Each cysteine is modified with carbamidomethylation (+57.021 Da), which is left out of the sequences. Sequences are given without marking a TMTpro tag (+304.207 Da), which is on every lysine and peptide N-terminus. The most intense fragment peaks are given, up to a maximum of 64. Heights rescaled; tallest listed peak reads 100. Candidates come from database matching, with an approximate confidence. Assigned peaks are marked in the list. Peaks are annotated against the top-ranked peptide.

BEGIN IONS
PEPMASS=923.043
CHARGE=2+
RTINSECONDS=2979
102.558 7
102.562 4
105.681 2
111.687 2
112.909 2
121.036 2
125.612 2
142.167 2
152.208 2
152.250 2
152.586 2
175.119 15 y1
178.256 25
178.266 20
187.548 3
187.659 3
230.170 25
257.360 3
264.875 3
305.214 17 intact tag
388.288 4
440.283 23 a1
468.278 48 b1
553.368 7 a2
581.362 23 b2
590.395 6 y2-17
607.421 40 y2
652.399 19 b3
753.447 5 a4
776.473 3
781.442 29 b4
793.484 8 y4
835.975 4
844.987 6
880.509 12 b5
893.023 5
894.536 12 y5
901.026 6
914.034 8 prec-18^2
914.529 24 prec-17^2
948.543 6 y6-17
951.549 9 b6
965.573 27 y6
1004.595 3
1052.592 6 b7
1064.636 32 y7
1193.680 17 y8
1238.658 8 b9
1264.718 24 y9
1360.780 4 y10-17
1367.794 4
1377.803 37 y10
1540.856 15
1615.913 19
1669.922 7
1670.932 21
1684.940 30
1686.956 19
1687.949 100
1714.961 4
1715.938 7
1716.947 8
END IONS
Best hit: YLAEVATGEKR
How sure: secure
Alternative assignments: n/a
PTMs: only the fixed ones
Formula: C70[13C]14H139N17[15N]4O24
Intensity explained: 55%
Bonds covered: 9 of 10
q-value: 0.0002
Source protein: 14-3-3 protein gamma (Ywhag, P61982)
Taxon: Mus musculus
Residues whose order the peaks leave open: G8-E9

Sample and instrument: Sample organism: Mus musculus. Conditions of this sample: material: heart. enzyme=trypsin. Fragmentation was carried out by HCD, with Orbitrap Fusion Lumos as the instrument.